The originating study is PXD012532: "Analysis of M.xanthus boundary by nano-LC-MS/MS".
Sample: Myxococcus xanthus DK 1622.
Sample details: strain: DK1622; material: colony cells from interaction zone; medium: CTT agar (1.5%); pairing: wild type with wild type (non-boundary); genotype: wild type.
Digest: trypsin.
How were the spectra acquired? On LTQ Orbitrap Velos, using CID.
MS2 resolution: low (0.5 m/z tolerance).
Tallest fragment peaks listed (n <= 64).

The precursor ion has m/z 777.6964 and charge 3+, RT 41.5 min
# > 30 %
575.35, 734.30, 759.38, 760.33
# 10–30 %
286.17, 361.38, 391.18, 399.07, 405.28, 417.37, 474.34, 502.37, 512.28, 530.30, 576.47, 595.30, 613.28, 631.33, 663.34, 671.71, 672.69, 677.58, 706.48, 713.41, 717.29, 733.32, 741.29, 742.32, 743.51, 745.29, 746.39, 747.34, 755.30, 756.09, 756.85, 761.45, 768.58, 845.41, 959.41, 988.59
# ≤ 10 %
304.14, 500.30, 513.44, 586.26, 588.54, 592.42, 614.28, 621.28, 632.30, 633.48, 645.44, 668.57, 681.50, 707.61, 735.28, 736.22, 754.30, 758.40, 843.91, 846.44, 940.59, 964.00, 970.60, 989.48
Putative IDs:
#1 TDSTPAATATAPGASANPQTEDQK via the M+1 peak | 0.65
#2 TDSTPAATATAPGASANPQTEDQ[Deamidated]K | 0.05
Deamidation and a 13C precursor both add about 1 Da.
Neutral mass: 2330.067 Da (M+1 peak)
Peak labels under the best match: 286.17 b3-18, 304.14 b3, 405.28 b4, 734.30 b17-18^2+, 745.29 b8, 843.91 y17^2+, 845.41 y7, 846.44 y7 M+1, 959.41 y8, 988.59 b11, 989.48 b11 M+1